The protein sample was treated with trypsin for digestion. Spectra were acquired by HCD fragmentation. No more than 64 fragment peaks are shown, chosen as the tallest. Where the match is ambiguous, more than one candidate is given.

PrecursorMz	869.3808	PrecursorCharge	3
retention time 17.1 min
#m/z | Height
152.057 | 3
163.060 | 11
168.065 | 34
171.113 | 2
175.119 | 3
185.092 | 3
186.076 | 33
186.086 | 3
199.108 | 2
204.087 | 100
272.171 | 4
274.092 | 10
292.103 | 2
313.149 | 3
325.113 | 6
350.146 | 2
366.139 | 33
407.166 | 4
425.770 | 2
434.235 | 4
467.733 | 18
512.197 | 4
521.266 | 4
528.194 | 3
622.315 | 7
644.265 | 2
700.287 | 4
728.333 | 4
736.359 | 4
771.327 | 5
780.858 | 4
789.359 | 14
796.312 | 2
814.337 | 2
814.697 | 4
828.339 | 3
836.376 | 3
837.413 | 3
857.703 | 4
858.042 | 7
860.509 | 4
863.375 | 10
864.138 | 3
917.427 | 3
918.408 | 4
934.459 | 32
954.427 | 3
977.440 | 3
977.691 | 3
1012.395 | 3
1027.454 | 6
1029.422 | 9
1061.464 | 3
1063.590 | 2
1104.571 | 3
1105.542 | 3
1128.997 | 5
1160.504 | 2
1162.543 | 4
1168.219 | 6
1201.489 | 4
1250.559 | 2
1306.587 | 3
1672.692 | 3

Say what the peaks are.
m/z 175.12: y1 +R
m/z 434.24: y4 +GTT
m/z 521.27: y5 +S
m/z 622.32: y6 +T
m/z 736.36: y7 +N
m/z 837.41: y8 +T
m/z 934.46: y9 +P
m/z 467.73: y9++
m/z 1162.54: y12 +GGN
m/z 1306.59: y14 +GS
m/z 789.36: y17++ +PSS
m/z 918.41: y21++
m/z 700.29: b7
m/z 771.33: b8 +A
m/z 828.34: b9 +G
m/z 1029.42: b12 +GGS
m/z 1672.69: b20
m/z 917.43: y9-NH3
m/z 1012.40: b12-NH3
m/z 863.38: prec-H2O+++
m/z 186.09: int. AGG
m/z 313.15: int. NPT

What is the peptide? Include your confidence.
ASPSENNAGGGSPSSGSGGNPTNTSGTTR, 99%